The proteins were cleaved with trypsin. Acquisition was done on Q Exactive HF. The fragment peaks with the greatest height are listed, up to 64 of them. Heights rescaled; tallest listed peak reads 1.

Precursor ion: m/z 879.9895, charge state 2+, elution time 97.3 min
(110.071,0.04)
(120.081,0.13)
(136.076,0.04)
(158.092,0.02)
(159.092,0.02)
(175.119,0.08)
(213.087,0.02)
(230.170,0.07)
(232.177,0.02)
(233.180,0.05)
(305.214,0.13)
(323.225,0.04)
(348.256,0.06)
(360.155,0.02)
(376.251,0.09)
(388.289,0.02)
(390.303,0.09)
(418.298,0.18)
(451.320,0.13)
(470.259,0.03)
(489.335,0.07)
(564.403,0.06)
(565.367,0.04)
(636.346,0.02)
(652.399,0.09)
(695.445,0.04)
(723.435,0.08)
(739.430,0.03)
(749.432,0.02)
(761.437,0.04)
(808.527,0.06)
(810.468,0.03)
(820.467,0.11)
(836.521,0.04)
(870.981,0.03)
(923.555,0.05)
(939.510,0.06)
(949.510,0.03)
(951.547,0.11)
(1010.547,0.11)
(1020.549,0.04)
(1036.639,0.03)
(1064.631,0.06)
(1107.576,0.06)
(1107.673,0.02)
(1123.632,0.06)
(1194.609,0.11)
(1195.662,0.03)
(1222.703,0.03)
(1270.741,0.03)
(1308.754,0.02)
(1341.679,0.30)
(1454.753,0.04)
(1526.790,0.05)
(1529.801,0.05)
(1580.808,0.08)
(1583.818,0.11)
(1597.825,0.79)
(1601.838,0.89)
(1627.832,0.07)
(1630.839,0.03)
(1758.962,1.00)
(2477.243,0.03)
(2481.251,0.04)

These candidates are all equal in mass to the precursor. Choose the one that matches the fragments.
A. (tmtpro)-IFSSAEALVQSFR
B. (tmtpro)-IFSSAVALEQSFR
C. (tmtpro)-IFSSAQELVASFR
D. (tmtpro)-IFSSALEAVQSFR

Option: A; peptide: (tmtpro)-IFSSAEALVQSFR. Counting the matched b and y ions gives 18 for A, 12 for B, 11 for C and 15 for D.

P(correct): 0.99
Fragment ions: y1 = 175.119 | y5 = 636.346 | y6 = 749.432 | y7 = 820.467 | y8 = 949.510 | y9 = 1020.549 | y10 = 1107.576 | y11 = 1194.609 | y12 = 1341.679 | b1 = 418.298 | b2 = 565.367 | b3 = 652.399 | b4 = 739.430 | b5 = 810.468 | b6 = 939.510 | b7 = 1010.547 | b8 = 1123.632 | b9 = 1222.703 | y1-NH3 = 158.092 | a1 = 390.303 | precursor-H2O++ = 870.981 | precursor = 1758.962 | imm. F = 120.081 | whole tag = 305.214